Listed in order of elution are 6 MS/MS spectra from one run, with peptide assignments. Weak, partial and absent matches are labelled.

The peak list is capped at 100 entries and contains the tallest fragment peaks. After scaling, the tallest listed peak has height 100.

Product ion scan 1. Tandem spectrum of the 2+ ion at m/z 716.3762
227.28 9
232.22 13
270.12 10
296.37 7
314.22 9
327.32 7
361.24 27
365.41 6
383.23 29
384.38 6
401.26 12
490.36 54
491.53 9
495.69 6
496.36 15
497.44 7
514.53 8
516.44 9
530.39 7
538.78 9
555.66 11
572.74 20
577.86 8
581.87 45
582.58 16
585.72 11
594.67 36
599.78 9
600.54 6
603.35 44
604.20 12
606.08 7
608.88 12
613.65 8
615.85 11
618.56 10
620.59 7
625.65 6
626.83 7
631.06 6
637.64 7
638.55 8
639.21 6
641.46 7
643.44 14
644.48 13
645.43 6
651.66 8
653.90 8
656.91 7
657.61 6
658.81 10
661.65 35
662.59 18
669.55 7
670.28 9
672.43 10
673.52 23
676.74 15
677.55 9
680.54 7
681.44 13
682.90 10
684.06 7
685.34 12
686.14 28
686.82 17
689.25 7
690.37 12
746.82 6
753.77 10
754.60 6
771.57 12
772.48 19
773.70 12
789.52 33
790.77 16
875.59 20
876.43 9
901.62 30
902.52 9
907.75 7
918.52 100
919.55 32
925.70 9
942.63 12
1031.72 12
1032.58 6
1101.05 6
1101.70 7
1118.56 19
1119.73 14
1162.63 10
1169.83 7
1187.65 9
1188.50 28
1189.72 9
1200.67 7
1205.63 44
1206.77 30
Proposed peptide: IISSIEQK[+43.0058]EEGR
Reliability: 90%
Alternative assignments: nothing close
Molecular formula: C59H102N18O23
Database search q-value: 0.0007
Stretches of unproven order: G11-R12
Explained peaks: 227.28 (b2) | 232.22 (y2) | 296.37 (b3-H2O) | 314.22 (b3) | 361.24 (y3) | 383.23 (b4-H2O) | 384.38 (b4-H2O 13C) | 401.26 (b4) | 490.36 (y4) | 491.53 (y4 13C) | 496.36 (b5-H2O) | 514.53 (b5) | 516.44 (y8++) | 603.35 (y10++) | 643.44 (b6) | 661.65 (y5) | 662.59 (y5 13C) | 771.57 (b7) | 772.48 (y6-NH3) | 789.52 (y6) | 918.52 (y7) | 919.55 (y7 13C) | 942.63 (b8) | 1031.72 (y8) | 1032.58 (y8 13C) | 1101.70 (y9-NH3) | 1118.56 (y9) | 1119.73 (y9 13C) | 1187.65 (y10-H2O) | 1200.67 (b10) | 1205.63 (y10) | 1206.77 (y10 13C)

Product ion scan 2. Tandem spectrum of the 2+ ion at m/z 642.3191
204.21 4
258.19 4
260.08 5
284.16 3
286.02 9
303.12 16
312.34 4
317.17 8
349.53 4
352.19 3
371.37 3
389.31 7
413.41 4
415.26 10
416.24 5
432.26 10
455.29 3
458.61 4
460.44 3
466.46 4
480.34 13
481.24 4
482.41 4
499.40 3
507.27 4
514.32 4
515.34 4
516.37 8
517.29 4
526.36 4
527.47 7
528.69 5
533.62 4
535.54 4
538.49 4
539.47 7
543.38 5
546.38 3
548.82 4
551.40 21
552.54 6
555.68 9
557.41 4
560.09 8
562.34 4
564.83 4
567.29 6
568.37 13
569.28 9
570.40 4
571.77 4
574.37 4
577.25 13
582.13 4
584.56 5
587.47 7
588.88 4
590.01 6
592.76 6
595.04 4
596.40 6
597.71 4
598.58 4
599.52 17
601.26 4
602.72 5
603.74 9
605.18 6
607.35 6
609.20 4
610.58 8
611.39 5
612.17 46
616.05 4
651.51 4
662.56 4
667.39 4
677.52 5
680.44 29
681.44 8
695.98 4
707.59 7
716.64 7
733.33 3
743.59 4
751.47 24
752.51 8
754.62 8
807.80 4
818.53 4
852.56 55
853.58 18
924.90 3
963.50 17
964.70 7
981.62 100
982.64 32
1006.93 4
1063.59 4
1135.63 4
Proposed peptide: MK[+43.0058]ETAEAYLGK
Reliability: 90%
Alternative assignments: nothing close
Molecular formula: C55H90N14O19S
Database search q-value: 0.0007
Stretches of unproven order: M1-K2, G10-K11
Explained peaks: 204.21 (y2) | 303.12 (b2) | 317.17 (y3) | 415.26 (b3-NH3) | 432.26 (b3) | 480.34 (y4) | 481.24 (y4 13C) | 515.34 (b4-H2O) | 516.37 (b4-NH3) | 551.40 (y5) | 552.54 (y5 13C) | 680.44 (y6) | 681.44 (y6 13C) | 751.47 (y7) | 752.51 (y7 13C) | 852.56 (y8) | 853.58 (y8 13C) | 963.50 (y9-H2O) | 981.62 (y9) | 982.64 (y9 13C) | 1063.59 (b9-NH3) | 1135.63 (y10-NH3)

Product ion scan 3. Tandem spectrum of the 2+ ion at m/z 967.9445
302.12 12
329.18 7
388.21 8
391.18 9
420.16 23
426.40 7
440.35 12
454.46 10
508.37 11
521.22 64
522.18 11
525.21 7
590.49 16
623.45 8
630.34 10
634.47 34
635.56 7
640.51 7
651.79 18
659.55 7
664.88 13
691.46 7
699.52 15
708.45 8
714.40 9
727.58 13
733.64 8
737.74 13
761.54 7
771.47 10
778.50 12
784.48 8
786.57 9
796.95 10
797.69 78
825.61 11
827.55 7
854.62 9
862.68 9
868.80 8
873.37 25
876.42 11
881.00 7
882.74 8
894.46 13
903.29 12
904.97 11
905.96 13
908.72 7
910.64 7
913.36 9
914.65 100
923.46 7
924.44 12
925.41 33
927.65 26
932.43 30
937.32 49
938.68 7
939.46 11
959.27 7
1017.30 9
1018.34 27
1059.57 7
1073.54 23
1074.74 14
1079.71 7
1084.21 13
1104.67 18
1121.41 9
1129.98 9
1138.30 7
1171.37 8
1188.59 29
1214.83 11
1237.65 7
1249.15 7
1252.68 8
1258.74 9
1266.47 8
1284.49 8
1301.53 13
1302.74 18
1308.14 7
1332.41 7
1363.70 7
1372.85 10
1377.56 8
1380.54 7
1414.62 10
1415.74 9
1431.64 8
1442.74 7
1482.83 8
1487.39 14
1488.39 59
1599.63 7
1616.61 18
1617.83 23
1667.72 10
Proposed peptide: M[+15.9949]K[+43.0058]EGQNDIYYITGESK
Reliability: 70%
Alternative assignments: [+43.0058]-M[+15.9949]KEGQNDIYYITGESK (prob. 15%)
Explained peaks (first sequence): 302.12 (b2-NH3) | 420.16 (y4 or a3) | 521.22 (y5) | 522.18 (y5 13C) | 634.47 (y6) | 635.56 (y6 13C) | 797.69 (y7) | 894.46 (y15++) | 1073.54 (y9) | 1121.41 (b9-NH3) | 1138.30 (b9) | 1188.59 (y10) | 1301.53 (b10) | 1302.74 (y11) | 1414.62 (b11) | 1415.74 (b11 13C) | 1599.63 (y14-NH3) | 1616.61 (y14)

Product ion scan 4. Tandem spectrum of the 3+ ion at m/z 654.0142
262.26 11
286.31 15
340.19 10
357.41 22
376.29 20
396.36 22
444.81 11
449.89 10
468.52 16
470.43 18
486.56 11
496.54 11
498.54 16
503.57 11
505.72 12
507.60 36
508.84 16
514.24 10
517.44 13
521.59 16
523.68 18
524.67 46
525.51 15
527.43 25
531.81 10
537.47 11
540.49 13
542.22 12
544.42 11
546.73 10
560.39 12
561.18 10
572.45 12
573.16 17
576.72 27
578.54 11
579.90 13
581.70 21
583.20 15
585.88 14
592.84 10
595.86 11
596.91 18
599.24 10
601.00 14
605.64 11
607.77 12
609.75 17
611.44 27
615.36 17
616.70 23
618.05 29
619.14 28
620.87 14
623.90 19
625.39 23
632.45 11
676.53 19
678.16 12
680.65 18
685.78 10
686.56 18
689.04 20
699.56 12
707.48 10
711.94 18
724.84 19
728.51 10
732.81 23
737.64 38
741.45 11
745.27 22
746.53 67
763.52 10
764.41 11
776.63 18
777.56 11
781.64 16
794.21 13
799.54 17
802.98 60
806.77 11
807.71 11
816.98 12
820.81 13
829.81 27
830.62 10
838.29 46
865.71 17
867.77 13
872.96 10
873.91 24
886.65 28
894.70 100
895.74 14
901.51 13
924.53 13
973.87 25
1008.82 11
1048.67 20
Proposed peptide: TAIAIDTILNQK[+43.0058]QMNSR
Reliability: 40%
Alternative assignments: something else (prob. 60%)
Explained peaks: 262.26 (y2) | 286.31 (b3) | 357.41 (b4) | 376.29 (y3) | 470.43 (b5) | 507.60 (y4) | 514.24 (b10++) | 524.67 (y8++) | 581.70 (y9++) | 686.56 (b7) | 799.54 (b8) | 838.29 (y14++) | 894.70 (y15++) | 1048.67 (y8)

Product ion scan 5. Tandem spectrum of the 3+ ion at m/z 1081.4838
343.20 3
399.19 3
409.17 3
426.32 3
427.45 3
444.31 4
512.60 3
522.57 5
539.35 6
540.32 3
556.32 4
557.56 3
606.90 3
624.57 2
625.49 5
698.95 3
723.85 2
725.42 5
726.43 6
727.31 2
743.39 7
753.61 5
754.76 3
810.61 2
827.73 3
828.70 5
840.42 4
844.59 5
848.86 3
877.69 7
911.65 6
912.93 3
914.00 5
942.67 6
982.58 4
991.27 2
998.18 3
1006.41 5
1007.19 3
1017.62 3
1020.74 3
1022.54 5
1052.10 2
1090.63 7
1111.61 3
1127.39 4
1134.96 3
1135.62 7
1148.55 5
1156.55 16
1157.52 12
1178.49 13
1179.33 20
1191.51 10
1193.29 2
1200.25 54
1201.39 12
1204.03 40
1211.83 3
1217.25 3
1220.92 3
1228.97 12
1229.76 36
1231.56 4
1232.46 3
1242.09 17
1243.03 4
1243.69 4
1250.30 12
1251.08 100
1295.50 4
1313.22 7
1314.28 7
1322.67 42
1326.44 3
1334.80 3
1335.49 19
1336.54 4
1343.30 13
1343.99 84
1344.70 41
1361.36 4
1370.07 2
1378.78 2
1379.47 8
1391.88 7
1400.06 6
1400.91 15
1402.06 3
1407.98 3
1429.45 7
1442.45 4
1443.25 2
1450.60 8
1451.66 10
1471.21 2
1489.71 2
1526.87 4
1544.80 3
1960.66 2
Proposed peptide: DNLTLWTSDNAEEGGDEIK[+43.0058]EAASKPEGEGH
Reliability: 70%
Alternative assignments: something else (prob. 30%)
Explained peaks: 343.20 (b3) | 399.19 (y4) | 444.31 (b4) | 539.35 (b5-H2O) | 725.42 (b6-H2O) | 726.43 (b6-NH3) | 727.31 (b6-NH3 13C) | 743.39 (b6) | 840.42 (y8) | 844.59 (b7) | 848.86 (y16++) | 982.58 (y10) | 1006.41 (y19++) | 1111.61 (y11) | 1156.55 (y22++) | 1200.25 (y23++) | 1231.56 (b11) | 1232.46 (b11 13C) | 1250.30 (y24++) | 1343.99 (y25++) | 1450.60 (y27++) | 1489.71 (b13)

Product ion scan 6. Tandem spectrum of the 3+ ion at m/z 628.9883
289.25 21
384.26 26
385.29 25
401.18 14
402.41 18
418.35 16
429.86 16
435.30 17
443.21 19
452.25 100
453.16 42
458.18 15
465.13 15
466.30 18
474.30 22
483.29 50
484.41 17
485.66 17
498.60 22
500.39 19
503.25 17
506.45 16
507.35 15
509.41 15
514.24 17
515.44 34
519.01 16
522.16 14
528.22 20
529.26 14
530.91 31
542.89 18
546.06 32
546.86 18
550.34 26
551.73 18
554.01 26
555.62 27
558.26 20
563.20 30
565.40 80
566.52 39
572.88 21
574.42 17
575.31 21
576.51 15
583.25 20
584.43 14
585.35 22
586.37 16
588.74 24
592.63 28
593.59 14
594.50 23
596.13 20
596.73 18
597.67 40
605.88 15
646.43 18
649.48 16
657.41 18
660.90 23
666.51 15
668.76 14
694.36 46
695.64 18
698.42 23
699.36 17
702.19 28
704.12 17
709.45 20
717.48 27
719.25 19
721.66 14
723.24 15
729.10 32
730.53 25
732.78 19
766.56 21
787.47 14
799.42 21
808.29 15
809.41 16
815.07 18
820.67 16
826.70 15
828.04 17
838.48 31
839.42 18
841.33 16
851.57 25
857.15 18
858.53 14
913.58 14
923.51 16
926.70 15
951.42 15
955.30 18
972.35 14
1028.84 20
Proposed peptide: VIK[+43.0058]VPEGFDYELYNR
Reliability: 60%
Alternative assignments: [+43.0058]-VIKVPEGFDYELYNR (prob. 25%)
Explained peaks (first sequence): 289.25 (y2) | 384.26 (b3) | 452.25 (y3) | 453.16 (y3 13C) | 466.30 (b4-NH3) | 483.29 (b4) | 484.41 (b4 13C) | 565.40 (y4) | 566.52 (y4 13C) | 588.74 (y9++) | 660.90 (b11++) | 694.36 (y5) | 709.45 (b6) | 717.48 (b12++) | 913.58 (b8) | 972.35 (y7)

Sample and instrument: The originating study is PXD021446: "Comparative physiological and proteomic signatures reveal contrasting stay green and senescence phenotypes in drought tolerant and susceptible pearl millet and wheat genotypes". Organisms in this study: Triticum aestivum and [Pennisetum] glaucum subsp. monodii. Comparative physiological and proteomic study of drought stress responses in drought-tolerant and susceptible genotypes of pearl millet (843-22B, ICTP8203) and wheat (White Fife, TRI 5630). Roots, leaves and seeds were collected from well-watered control and drought-stressed plants with four biological replicates per condition to define stay-green and senescence proteome signatures. Cleaved with trypsin. Fragmentation: CID; instrument: LTQ Orbitrap Elite. Expect fragment mass errors of up to 0.5 m/z.